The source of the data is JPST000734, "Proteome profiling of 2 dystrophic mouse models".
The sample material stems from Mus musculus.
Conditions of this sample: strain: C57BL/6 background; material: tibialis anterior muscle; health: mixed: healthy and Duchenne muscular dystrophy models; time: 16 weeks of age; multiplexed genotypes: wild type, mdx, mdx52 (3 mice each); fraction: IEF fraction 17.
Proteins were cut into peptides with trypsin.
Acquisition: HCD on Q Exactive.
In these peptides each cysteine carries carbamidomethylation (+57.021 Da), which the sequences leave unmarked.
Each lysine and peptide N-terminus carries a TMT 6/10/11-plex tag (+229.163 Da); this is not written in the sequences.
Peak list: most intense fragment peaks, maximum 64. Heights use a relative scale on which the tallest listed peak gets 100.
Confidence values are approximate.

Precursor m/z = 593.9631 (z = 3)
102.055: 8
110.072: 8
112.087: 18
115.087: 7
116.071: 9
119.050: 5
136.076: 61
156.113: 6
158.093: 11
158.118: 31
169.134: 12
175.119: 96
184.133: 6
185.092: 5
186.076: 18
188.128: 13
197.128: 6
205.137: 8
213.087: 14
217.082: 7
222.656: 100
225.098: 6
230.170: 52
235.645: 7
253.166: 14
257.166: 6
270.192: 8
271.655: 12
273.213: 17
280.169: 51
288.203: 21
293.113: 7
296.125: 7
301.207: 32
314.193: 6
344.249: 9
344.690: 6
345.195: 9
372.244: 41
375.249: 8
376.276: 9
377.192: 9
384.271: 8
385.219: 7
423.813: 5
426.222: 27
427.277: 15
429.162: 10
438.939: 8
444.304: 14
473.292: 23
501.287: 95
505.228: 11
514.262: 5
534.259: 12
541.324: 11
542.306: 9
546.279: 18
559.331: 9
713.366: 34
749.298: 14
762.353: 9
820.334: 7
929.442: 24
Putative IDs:
  AAEPDTDYEN[Deamidated]LRR 99%
PTMs: deamidation on N10 | Precursor mass error: +2.1 ppm | Cleavages seen: 9 of 12 | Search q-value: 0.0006 | Protein's organism: Mus musculus | Observed mass: 1778.867 Da | Stretches of unproven order: P4-D5, T6-D7, L11-R12
Assignments:
102.055: 8 = Imm-E
110.072: 8 = unknown
112.087: 18 = Imm-R-NH3
115.087: 7 = unknown
116.071: 9 = unknown
119.050: 5 = unknown
136.076: 61 = Imm-Y
156.113: 6 = unknown
158.093: 11 = y1-NH3
158.118: 31 = unknown
169.134: 12 = unknown
175.119: 96 = y1
184.133: 6 = unknown
185.092: 5 = internal PD-CO
186.076: 18 = unknown
188.128: 13 = unknown
197.128: 6 = unknown
205.137: 8 = unknown
213.087: 14 = internal PD
217.082: 7 = internal DT
222.656: 100 = y3^2
225.098: 6 = unknown
230.170: 52 = whole tag
235.645: 7 = unknown
253.166: 14 = unknown
257.166: 6 = unknown
270.192: 8 = internal LR
271.655: 12 = y4-NH3^2
273.213: 17 = a1
280.169: 51 = y4^2
288.203: 21 = unknown
293.113: 7 = internal YE
296.125: 7 = unknown
301.207: 32 = b1
314.193: 6 = y2-NH3
344.249: 9 = a2
344.690: 6 = y5^2
345.195: 9 = unknown
372.244: 41 = b2
375.249: 8 = unknown
376.276: 9 = unknown
377.192: 9 = unknown
384.271: 8 = unknown
385.219: 7 = internal N[Deamidated]LR
423.813: 5 = unknown
426.222: 27 = y6^2
427.277: 15 = y3-NH3
429.162: 10 = internal PDTD
438.939: 8 = unknown
444.304: 14 = y3
473.292: 23 = a3
501.287: 95 = b3
505.228: 11 = unknown
514.262: 5 = internal EN[Deamidated]LR
534.259: 12 = y8^2
541.324: 11 = y4-H2O
542.306: 9 = y4-NH3
546.279: 18 = unknown
559.331: 9 = y4
713.366: 34 = b5
749.298: 14 = unknown
762.353: 9 = unknown
820.334: 7 = unknown
929.442: 24 = b7